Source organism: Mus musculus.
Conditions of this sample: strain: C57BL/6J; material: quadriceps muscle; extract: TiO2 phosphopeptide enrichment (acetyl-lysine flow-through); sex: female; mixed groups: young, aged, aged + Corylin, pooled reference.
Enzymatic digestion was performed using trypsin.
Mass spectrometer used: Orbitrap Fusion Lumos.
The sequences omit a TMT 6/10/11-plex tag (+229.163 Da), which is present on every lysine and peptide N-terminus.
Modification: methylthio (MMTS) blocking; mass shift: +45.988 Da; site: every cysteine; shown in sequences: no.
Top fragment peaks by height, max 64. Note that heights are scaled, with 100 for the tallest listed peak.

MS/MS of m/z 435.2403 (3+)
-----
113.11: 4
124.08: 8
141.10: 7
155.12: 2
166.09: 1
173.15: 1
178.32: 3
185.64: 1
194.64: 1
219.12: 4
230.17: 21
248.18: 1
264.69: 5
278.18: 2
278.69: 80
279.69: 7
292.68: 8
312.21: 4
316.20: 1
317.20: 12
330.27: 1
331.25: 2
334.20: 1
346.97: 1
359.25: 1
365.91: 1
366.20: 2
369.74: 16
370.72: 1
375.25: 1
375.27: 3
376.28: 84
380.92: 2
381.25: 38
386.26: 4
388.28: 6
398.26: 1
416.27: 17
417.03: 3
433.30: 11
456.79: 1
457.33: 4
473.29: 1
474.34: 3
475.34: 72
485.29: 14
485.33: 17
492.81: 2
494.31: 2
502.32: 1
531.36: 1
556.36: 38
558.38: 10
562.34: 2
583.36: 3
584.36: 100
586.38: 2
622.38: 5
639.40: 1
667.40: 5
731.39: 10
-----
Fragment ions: 376.28 [y1], 475.34 [y2], 622.38 [y3], 317.20 [b1], 416.27 [b2], 359.25 [y1-NH3], 457.33 [y2-H2O], 558.38 [y3-CH4SO], 398.26 [b2-H2O], 485.29 [b3-H3PO4], 584.36 [b4-H3PO4], 731.39 [b5-H3PO4], 388.28 [a2], 230.17 [cleaved tag]
Plausible peptides:
#1 SVS[Phospho]VM[Oxidation]VK [high]
PTMs: phosphorylation on S3 and oxidation on M5; Elemental formula: C48[13C]8H101N10[15N]2O18PS; Calculated mass: 1302.7024 Da; Mass error: -2.6 ppm; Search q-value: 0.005; Organism: Mus musculus; Precursor neutral mass: 1302.699 Da